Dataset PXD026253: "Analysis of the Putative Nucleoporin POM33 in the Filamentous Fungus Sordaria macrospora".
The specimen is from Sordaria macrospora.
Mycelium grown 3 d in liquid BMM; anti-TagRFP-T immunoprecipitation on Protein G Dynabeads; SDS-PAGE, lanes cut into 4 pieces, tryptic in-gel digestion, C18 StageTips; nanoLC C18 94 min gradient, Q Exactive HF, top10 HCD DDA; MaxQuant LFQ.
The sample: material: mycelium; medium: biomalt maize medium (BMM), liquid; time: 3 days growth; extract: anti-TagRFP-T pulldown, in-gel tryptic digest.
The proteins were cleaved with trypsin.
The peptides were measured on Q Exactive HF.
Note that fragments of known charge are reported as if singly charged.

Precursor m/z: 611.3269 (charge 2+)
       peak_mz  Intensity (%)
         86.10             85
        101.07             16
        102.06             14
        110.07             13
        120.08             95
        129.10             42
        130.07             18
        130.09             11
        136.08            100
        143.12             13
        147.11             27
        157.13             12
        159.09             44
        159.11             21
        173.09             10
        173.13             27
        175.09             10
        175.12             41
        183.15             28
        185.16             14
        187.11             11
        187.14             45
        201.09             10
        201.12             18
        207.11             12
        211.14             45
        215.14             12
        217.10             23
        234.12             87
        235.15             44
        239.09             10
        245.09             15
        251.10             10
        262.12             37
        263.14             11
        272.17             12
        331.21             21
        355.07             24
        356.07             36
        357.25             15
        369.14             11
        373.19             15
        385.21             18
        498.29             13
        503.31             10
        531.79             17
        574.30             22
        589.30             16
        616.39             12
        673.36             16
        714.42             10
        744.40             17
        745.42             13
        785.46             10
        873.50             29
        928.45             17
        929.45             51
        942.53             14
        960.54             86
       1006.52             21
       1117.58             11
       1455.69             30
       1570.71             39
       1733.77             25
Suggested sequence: NFSGAELSGLVK [0.90]
Chemical formula: C54H88N14O18
Theoretical neutral mass: 1220.6401 Da
Precursor mass error: -0.7 ppm
Explained intensity: 33%
Bonds covered: 4 of 11
Source protein: Vesicular-fusion protein SEC18 (SMACR_08261, A0A8S8ZSB8)
Organism: Sordaria macrospora
Neutral mass: 1220.639 Da
Residues the ladder does not order: N1-F2, G4-L7, S8-V11
Fragment annotation: L/I immonium at 86.10, E immonium at 102.06, F immonium at 120.08, y1-H2O+ at 129.10, y1-NH3+ at 130.09, y1+ at 147.11, a2+ at 234.12, b2-NH3+ at 245.09, b2+ at 262.12, y5+ at 503.31, y9+ at 873.50, y10-H2O+ at 942.53, y10+ at 960.54